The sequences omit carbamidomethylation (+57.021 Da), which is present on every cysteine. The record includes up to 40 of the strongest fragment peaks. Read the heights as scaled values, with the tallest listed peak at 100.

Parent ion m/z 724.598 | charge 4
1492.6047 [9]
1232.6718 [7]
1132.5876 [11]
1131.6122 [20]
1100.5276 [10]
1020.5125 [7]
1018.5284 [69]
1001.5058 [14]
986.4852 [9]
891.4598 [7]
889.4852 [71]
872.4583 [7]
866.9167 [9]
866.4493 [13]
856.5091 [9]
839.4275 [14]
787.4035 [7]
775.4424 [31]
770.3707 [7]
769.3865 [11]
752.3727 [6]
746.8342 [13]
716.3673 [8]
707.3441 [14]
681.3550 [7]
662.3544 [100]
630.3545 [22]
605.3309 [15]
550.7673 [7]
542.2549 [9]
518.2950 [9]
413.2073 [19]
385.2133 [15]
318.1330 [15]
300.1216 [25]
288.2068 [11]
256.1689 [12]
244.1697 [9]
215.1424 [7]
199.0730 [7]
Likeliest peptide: LAALALASSENSSSTPEECEEMSEKPK (confidence 60%) / other (confidence 40%)
Peak assignments:
1492.6047 [9] [y12]
1232.6718 [7] [unassigned]
1132.5876 [11] [unassigned]
1131.6122 [20] [unassigned]
1100.5276 [10] [unassigned]
1020.5125 [7] [unassigned]
1018.5284 [69] [unassigned]
1001.5058 [14] [unassigned]
986.4852 [9] [unassigned]
891.4598 [7] [unassigned]
889.4852 [71] [unassigned]
872.4583 [7] [unassigned]
866.9167 [9] [unassigned]
866.4493 [13] [unassigned]
856.5091 [9] [unassigned]
839.4275 [14] [unassigned]
787.4035 [7] [unassigned]
775.4424 [31] [unassigned]
770.3707 [7] [unassigned]
769.3865 [11] [unassigned]
752.3727 [6] [unassigned]
746.8342 [13] [unassigned]
716.3673 [8] [unassigned]
707.3441 [14] [unassigned]
681.3550 [7] [unassigned]
662.3544 [100] [unassigned]
630.3545 [22] [unassigned]
605.3309 [15] [unassigned]
550.7673 [7] [unassigned]
542.2549 [9] [unassigned]
518.2950 [9] [unassigned]
413.2073 [19] [unassigned]
385.2133 [15] [unassigned]
318.1330 [15] [unassigned]
300.1216 [25] [unassigned]
288.2068 [11] [unassigned]
256.1689 [12] [b3]
244.1697 [9] [y2]
215.1424 [7] [unassigned]
199.0730 [7] [unassigned]

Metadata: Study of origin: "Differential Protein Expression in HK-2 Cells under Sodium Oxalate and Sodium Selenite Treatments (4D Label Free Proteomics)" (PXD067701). The material is from Homo sapiens. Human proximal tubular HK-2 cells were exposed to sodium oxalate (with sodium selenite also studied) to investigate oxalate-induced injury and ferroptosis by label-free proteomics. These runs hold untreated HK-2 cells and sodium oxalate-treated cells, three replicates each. Sample conditions: strain: HK-2; material: cells; treatment: sodium oxalate. For digestion, trypsin was used. Precursors were fragmented using HCD; instrument: Q Exactive.